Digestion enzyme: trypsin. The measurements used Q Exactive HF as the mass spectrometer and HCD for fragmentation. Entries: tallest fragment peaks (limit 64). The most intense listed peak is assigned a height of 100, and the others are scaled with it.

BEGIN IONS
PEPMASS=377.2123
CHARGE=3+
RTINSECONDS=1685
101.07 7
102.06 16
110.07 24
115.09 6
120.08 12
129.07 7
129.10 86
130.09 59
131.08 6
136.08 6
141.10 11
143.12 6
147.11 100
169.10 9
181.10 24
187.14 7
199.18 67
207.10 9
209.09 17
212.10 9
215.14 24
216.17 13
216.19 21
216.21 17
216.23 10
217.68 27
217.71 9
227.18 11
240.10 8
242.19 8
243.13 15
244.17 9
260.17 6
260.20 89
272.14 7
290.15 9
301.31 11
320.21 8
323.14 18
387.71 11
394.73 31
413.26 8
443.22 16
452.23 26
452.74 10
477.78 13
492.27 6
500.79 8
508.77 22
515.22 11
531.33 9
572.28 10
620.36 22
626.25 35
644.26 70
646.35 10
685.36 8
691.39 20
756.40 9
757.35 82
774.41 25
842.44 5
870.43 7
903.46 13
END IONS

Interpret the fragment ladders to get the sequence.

The precursor ion (m/z 377.2123, charge 3+) has a neutral mass of 1128.615 Da.

Reading the y ions from the C-terminus, with water plus a proton (19.018) as the start:
y1 147.11: +128.09 = K
y2 260.20: +113.09 = L/I
y4 531.33: +271.13 = a gap that could be D + R
y5 646.35: +115.02 = D
y6 774.41: +128.06 = Q
y7 903.46: +129.05 = E
Last y ion to MH+: 226.16 = tentatively L/I + L/I

Start at 1.007 (a proton) and follow the b series from the N-terminus:
b2 227.18: +226.17 = tentatively L/I + L/I
b(n) 870.43: +643.25 = a gap of unknown composition
Last b ion to whole peptide (MH+, less water): 241.18 = a gap that could be K + L/I

The steps fix [gap 226.17]EQD[gap 271.13]LK, where a mass stands for residues that they leave open. Mass does not tell L from I, so L stands for either.

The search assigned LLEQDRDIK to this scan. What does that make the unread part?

Gap 226.17 -> LL (226.168)
Gap 271.13 -> RD (271.128)
Calculated mass 1128.614 Da; observed 1128.615 Da.

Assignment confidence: almost certain, 99%
Assignments:
y1 147.11
y2 260.20
y4 531.33
y5 646.35
y6 774.41
y6²⁺ 387.71
y7 903.46
y7²⁺ 452.23
y8²⁺ 508.77
b2 227.18
b7 870.43
y1-H2O 129.10
y1-NH3 130.09
y2-H2O 242.19
y6-H2O 756.40
y7-H2O²⁺ 443.22
a2 199.18
a7 842.44
int. QDRD 515.22
immonium Q 101.07
immonium E 102.06